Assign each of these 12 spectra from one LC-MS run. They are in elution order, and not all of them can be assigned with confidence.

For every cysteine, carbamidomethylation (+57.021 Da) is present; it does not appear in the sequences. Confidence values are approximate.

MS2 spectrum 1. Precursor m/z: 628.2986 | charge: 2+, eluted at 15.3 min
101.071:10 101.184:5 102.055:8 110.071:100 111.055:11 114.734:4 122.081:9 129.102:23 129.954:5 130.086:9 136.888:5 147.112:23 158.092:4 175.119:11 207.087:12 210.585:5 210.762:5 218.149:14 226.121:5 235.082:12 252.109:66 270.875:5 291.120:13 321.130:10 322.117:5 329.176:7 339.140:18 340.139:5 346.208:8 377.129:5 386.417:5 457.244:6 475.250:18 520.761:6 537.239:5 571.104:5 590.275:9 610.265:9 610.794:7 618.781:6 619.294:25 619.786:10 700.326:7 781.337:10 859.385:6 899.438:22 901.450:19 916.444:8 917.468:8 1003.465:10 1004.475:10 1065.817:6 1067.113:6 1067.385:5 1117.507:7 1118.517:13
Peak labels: y1 (147.11), y2 (218.15), y3 (346.21), y4 (475.25), y5 (590.28), b2 (252.11), b3 (339.14), b7 (781.34), y1-H2O (129.10), y1-NH3 (130.09), y4-H2O (457.24), y8-H2O (899.44), b2-NH3 (235.08), b3-H2O (321.13), b3-NH3 (322.12), p-H2O^2+ (619.29), p-NH3^2+ (619.79), imm(Q) (101.07), imm(E) (102.06), imm(H) (110.07)
Peptide call: HNSP(+15.99)TLDEQAK
Estimated probability: 0.65
Not ruled out: none close

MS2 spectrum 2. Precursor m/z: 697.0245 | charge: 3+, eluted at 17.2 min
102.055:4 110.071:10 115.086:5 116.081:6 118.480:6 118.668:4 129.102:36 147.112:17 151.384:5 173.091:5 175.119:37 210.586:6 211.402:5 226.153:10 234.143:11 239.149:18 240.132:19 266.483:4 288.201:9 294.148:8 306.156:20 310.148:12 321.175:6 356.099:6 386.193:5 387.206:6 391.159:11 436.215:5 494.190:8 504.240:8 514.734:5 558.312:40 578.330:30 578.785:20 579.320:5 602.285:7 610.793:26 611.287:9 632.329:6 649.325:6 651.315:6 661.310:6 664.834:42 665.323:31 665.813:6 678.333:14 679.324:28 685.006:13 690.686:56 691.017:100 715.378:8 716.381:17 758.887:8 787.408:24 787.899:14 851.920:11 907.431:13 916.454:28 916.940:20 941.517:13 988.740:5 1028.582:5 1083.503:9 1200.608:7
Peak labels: y1 (147.11), y2 (234.14), y3 (321.18), y7 (716.38), y9 (941.52), y10 (1028.58), y15^2+ (715.38), y16^2+ (758.89), y17^2+ (787.41), y18^2+ (851.92), y19^2+ (916.45), b3 (386.19), y1-H2O (129.10), y19-H2O^2+ (907.43), b2-H2O (239.15), b2-NH3 (240.13), b14-NH3^2+ (678.33), p-H2O^3+ (690.69), p-NH3^3+ (691.02), imm(E) (102.06)
Peptide call: QKEEGSSAAATSPKPAVQSSK at M+1
Estimated probability: 0.99
Not ruled out: none close

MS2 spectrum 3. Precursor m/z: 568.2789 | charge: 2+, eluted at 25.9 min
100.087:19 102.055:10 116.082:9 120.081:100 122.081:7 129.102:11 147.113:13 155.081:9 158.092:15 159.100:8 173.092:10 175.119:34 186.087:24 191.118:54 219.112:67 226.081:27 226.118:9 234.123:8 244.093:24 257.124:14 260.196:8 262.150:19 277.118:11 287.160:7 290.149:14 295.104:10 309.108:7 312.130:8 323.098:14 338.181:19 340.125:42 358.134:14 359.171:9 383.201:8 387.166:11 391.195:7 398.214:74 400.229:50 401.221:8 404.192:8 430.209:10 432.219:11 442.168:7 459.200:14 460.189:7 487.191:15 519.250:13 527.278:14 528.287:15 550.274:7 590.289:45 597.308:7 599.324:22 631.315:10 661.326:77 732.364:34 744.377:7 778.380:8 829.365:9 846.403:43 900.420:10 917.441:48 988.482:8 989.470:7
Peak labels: y1 (175.12), y2 (262.15), y3 (391.20), y4 (519.25), y5 (590.29), y6 (661.33), y7 (732.36), y8 (846.40), y9 (917.44), y10 (988.48), b2 (219.11), b3 (290.15), b4 (404.19), y1-NH3 (158.09), y9-NH3 (900.42), b4-NH3 (387.17), a2 (191.12), int AN (186.09), int AAN (257.12), imm(E) (102.06), imm(F) (120.08)
Peptide call: FAANAAAQESR
Estimated probability: 0.99
Not ruled out: none close

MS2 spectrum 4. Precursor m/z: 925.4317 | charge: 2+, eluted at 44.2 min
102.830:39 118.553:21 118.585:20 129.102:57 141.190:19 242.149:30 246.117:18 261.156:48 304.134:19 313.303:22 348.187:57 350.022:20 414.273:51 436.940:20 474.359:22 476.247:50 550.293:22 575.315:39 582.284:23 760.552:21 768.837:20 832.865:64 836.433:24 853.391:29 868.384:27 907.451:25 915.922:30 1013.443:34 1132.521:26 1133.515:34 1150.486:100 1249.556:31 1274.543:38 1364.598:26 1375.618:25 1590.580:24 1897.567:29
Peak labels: y2 (261.16), y3 (348.19), y4 (476.25), y5 (575.32), y7 (853.39), y8 (1013.44), y9 (1150.49), y10 (1249.56), y11 (1364.60), y13^2+ (768.84), y15^2+ (832.87), y16^2+ (868.38), b3 (242.15), b9 (836.43), b12 (1274.54), y1-H2O (129.10), b7-H2O (582.28), p-H2O^2+ (915.92)
Peptide call: LAGATADVHCYDVQSNK at M+1
Estimated probability: 0.99
Not ruled out: none close

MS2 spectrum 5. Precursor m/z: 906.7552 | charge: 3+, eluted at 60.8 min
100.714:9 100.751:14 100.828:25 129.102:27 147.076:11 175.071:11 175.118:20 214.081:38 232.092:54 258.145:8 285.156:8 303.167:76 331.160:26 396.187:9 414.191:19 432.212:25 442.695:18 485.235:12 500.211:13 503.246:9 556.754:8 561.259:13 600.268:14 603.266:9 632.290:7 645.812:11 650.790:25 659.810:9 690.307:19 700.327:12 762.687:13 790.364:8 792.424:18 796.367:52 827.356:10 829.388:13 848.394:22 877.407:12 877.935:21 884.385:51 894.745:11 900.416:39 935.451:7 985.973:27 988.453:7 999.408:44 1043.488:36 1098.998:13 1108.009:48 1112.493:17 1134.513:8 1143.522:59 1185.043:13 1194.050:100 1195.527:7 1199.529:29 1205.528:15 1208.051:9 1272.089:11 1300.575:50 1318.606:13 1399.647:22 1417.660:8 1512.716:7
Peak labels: y1 (175.12), y4 (561.26), y5 (690.31), y6 (827.36), y6^2+ (414.19), y7 (884.39), y7^2+ (442.70), y8 (999.41), y8^2+ (500.21), y9 (1112.49), y9^2+ (556.75), y10 (1199.53), y10^2+ (600.27), y11 (1300.58), y11^2+ (650.79), y12 (1399.65), y12^2+ (700.33), y13 (1512.72), y15^2+ (877.94), y16^2+ (935.45), y17^2+ (985.97), y18^2+ (1043.49), y19^2+ (1108.01), y21^2+ (1194.05), y22^3+ (829.39), y23^3+ (848.39), y24^3+ (877.41), b2 (175.07), b3 (232.09), b4 (331.16), b5 (432.21), b6 (503.25), b7 (632.29), b12 (1205.53), b12^2+ (603.27), b13 (1318.61), b13^2+ (659.81), b22^2+ (1143.52), b23^2+ (1208.05), y19-H2O^2+ (1099.00), y21-H2O^2+ (1185.04), b3-H2O (214.08), b6-H2O (485.24), b22-H2O^2+ (1134.51), a2 (147.08), a4 (303.17), p-H2O^3+ (900.42), int GVT (258.15)
Peptide call: SSGVTAEDTDKNIVTSLDGHEEEQR at M+1
Estimated probability: 0.99
Not ruled out: none close

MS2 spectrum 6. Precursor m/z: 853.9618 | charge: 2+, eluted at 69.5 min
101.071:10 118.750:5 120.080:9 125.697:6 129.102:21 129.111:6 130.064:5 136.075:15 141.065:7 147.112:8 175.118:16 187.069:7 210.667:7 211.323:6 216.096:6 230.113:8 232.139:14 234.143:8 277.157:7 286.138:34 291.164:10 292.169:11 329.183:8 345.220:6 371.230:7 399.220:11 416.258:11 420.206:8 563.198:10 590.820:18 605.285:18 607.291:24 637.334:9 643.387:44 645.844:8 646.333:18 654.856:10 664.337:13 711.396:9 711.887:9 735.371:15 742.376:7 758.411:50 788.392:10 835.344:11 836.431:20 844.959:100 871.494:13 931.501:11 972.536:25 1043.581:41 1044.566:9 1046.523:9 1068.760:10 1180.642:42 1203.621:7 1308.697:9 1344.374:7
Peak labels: y1 (175.12), y2 (232.14), y3 (345.22), y4 (416.26), y6 (643.39), y7 (758.41), y8 (871.49), y9 (972.54), y10 (1043.58), y11 (1180.64), y11^2+ (590.82), y12 (1308.70), y12^2+ (654.86), y13^2+ (711.40), b2 (187.07), b3 (286.14), b4 (399.22), b6 (664.34), b7 (735.37), b8 (836.43), b12^2+ (646.33), y12-H2O^2+ (645.84), b9-H2O (931.50), b10-H2O (1046.52), b12-H2O^2+ (637.33), a4 (371.23), p-H2O^2+ (844.96), imm(Q) (101.07), imm(R) (129.11)
Peptide call: EGVIQHATIN(+0.98)NLAIGR
Estimated probability: 0.98
Not ruled out: none close

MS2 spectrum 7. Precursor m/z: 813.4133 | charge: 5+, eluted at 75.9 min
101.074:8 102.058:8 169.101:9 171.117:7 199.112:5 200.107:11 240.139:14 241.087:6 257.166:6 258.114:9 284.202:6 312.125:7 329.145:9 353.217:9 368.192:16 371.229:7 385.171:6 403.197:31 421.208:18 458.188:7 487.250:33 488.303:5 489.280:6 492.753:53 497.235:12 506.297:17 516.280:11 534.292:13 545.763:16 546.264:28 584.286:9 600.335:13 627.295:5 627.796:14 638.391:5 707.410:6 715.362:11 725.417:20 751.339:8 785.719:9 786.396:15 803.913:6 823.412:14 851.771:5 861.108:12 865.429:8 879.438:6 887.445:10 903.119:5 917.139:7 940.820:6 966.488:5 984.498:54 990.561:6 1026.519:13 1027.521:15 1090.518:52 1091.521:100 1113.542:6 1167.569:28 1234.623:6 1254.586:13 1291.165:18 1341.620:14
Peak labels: y4 (487.25), y5 (600.34), y6 (715.36), y7 (786.40), y8 (887.45), y9 (984.50), y9^2+ (492.75), y10 (1113.54), b6 (638.39), b7 (725.42), b10 (990.56), b22^3+ (785.72), b23^2+ (1234.62), b23^3+ (823.41), b24^2+ (1291.17), b24^3+ (861.11), b26^3+ (917.14), b27^3+ (940.82), b29^3+ (1026.52), y9-H2O (966.49), b7-H2O (707.41), int AEQ (329.15), int LPAA (353.22), int PAAQ (368.19), int VIAS (371.23), int PTAD (385.17), int PAAQE (497.24)
Peptide call: KPEVIASPPAPAEQHDEKDTVDILPAAQEPTADLPQDK at M+2
Estimated probability: 0.85
Not ruled out: none close

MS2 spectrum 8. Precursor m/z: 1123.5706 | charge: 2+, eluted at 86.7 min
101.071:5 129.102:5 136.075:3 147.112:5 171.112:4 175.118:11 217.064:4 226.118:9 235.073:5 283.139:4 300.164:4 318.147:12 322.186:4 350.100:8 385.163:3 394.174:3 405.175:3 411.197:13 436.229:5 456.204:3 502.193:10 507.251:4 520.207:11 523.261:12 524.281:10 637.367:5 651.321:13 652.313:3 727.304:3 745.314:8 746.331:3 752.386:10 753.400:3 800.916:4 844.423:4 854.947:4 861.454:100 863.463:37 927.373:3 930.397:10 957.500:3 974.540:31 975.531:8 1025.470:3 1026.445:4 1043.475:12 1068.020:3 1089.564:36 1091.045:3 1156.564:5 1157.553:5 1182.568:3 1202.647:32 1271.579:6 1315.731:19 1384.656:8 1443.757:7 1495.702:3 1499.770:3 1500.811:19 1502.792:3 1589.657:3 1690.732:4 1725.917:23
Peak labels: y1 (175.12), y2 (322.19), y3 (436.23), y4 (523.26), y5 (651.32), y7 (861.45), y8 (974.54), y9 (1089.56), y10 (1202.65), y11 (1315.73), y13 (1500.81), y15 (1725.92), y15^2+ (863.46), b2 (171.11), b3 (318.15), b4 (405.18), b5 (520.21), b7 (745.31), b9 (930.40), b10 (1043.48), b11 (1156.56), b12 (1271.58), b13 (1384.66), y7-NH3 (844.42), y8-NH3 (957.50), y15-NH3^2+ (854.95), b5-CH4SO (456.20), b5-H2O (502.19), b7-H2O (727.30), b10-H2O (1025.47), b10-NH3 (1026.45), int M(+15.99)S-H2O (217.06), int PQ (226.12), int M(+15.99)S (235.07), int PQG (283.14), int M(+15.99)SD (350.10), int PQGQ (411.20), int PQGQI (524.28), int PQGQII (637.37), imm(Q) (101.07)
Peptide call: GLM(+15.99)SDPQGQIIDLPIQSNFR at M+1
Estimated probability: 0.99
Not ruled out: none close

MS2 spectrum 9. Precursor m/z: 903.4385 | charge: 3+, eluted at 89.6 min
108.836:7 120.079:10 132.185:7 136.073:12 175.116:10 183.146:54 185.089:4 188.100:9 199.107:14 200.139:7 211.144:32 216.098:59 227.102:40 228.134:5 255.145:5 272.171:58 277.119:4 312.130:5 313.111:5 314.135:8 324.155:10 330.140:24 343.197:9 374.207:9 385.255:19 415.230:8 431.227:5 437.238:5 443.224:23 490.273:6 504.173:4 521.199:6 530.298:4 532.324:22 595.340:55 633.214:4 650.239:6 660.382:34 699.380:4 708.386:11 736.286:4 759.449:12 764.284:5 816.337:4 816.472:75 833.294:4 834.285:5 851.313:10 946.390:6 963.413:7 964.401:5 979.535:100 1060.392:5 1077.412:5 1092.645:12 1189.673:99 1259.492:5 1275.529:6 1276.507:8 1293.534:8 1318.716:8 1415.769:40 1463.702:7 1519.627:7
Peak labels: y1 (175.12), y2 (272.17), y3 (385.26), y4 (532.32), y5 (660.38), y6 (759.45), y7 (816.47), y8 (979.54), y8^2+ (490.27), y10 (1189.67), y10^2+ (595.34), y11 (1318.72), y12 (1415.77), y12^2+ (708.39), b2 (216.10), b3 (330.14), b4 (443.22), b9 (963.41), b12 (1293.53), b14 (1519.63), y2-NH3 (255.15), y12-H2O^2+ (699.38), b3-H2O (312.13), b3-NH3 (313.11), b9-NH3 (946.39), b12-H2O (1275.53), b12-NH3 (1276.51), a2 (188.10), a4 (415.23), int PE-CO (199.11), int NI-CO (200.14), int PI (211.14), int PE (227.10), int NI (228.13), int FE (277.12), int SPE (314.14), int PEP (324.16), int PIY (374.21), int PIYG (431.23), int PEPI (437.24), int PIYGV (530.30), imm(F) (120.08), imm(Y) (136.07)
Peptide call: NTNIN(+0.98)GSNFENSPEPIYGVQFLPR
Estimated probability: 0.80
Not ruled out: NTNINGSN(+0.98)FENSPEPIYGVQFLPR (0.15)
Localization is not certain.

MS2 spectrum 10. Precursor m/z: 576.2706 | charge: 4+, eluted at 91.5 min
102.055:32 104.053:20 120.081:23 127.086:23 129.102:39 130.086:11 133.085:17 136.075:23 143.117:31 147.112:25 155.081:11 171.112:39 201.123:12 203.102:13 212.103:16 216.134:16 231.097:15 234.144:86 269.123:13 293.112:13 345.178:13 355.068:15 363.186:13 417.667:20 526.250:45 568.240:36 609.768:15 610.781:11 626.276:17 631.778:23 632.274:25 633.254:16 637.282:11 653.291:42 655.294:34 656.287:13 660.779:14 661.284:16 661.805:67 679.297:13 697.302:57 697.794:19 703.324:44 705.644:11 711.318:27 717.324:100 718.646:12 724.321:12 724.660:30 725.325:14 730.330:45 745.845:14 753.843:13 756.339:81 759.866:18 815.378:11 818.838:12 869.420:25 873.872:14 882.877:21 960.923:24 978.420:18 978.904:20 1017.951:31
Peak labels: none made
Peptide call: not identified

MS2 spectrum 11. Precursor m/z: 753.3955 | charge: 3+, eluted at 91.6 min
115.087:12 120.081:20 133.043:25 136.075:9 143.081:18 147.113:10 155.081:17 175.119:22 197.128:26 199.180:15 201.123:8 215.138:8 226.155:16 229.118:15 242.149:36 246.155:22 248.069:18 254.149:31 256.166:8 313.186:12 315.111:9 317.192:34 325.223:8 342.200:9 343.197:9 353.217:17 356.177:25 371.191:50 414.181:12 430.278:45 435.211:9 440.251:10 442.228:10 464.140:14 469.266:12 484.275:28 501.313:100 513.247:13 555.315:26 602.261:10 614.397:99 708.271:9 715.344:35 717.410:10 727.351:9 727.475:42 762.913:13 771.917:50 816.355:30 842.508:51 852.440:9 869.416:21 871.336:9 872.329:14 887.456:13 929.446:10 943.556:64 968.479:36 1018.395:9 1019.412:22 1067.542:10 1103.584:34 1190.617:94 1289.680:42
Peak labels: y1 (175.12), y2 (246.16), y3 (317.19), y4 (430.28), y5 (501.31), y6 (614.40), y7 (727.48), y8 (842.51), y9 (943.56), y10 (1103.58), y11 (1190.62), y12 (1289.68), y15^2+ (771.92), y17^2+ (887.46), b2 (143.08), b3 (242.15), b4 (371.19), b5 (484.28), b6 (555.32), b7 (715.34), b9 (869.42), b10 (968.48), y15-H2O^2+ (762.91), a2 (115.09), a4 (343.20), int PG (155.08), int VE-CO (201.12), int VE (229.12), int SC (248.07), int PGV (254.15), int GVV (256.17), int CPG (315.11), int VEI (342.20), int PGVV (353.22), int CPGV (414.18), int PGVVS (440.25), int SCTD (464.14), imm(C(cam)) (133.04)
Peptide call: AAVEIACPGVVSCTDILALAAR at M+1
Estimated probability: 0.50
Not ruled out: AAVELACPGVVSCTDILALAAR at M+1 (0.50)
These differ only by I and L, which have the same mass.

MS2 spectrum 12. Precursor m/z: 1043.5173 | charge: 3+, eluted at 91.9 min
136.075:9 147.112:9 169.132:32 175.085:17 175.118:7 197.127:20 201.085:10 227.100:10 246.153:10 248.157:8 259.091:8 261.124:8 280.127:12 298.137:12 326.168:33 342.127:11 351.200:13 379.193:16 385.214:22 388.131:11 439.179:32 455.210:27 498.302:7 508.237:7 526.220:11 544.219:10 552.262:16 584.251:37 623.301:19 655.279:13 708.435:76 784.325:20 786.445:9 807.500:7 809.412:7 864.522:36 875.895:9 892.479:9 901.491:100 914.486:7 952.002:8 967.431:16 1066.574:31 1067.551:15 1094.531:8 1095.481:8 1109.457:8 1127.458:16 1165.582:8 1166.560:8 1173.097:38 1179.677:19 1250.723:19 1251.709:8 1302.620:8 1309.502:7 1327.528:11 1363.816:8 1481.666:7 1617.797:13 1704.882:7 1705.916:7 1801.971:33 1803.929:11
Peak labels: y1 (147.11), y2 (248.16), y3 (385.21), y4 (498.30), y6 (708.44), y7 (807.50), y8 (864.52), y9 (1066.57), y10 (1179.68), y11 (1250.72), y12 (1363.82), y16 (1801.97), y16^2+ (901.49), y17^2+ (952.00), y21^2+ (1173.10), b2 (201.09), b3 (298.14), b6 (655.28), b7 (784.33), b12 (1327.53), y16-H2O^2+ (892.48), b3-H2O (280.13), b4-H2O (379.19), b5-H2O (508.24), int PV-CO (169.13), int PV (197.13), int EP (227.10), int EE (259.09), int PVE (326.17), int PED (342.13), int EEE (388.13), int PPED (439.18), int PVEE (455.21), int PEDTT (544.22), int PPEDI (552.26), int PVEEE (584.25), int PPEDIA (623.30)
Peptide call: EAPVEEEPEDTTPPEDIALW(+15.99)GVPLLHTK
Estimated probability: 0.75
Not ruled out: none close

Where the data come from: Taxonomy: Marchantia polymorpha. The sample: run type: fraction series; material: thallus with rhizoids; pooled conditions: Tak-1, Tak-2, Mpfer-1, Mpmri-1; extract: strong cation exchange fractionation; fraction: SCX fraction 6. Protein digestion was performed with trypsin. Acquisition: HCD on Q Exactive Plus.